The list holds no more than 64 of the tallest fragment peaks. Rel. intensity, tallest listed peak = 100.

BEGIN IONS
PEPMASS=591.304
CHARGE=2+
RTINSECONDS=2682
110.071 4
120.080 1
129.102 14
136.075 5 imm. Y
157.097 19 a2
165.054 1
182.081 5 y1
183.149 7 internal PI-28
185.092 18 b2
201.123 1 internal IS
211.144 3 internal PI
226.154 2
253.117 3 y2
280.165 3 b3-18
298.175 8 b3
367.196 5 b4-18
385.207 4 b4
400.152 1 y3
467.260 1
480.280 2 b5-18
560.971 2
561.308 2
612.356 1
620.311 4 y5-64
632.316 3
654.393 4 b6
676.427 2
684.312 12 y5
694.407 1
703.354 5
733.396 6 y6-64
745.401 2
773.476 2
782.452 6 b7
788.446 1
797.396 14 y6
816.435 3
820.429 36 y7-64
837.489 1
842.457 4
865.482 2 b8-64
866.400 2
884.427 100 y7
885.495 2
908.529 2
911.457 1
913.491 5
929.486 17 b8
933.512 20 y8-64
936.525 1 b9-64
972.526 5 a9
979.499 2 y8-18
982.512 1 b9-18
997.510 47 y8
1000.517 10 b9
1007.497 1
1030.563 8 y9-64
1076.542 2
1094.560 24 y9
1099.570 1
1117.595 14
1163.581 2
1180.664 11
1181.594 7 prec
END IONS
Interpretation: SPISIRQM[Oxidation]AY
Est. probability: 99%
Monoisotopic mass: 1180.5910 Da
Intensity explained: 81%
Cleavages seen: 9 of 9
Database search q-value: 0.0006
Measured neutral mass: 1180.593 Da
Order not fixed by the main ion series: none

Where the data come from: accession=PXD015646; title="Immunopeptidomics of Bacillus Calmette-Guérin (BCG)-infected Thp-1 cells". The experiment did not involve protease digestion of the sample. The mass spectrometer used for acquisition was Orbitrap Fusion Lumos.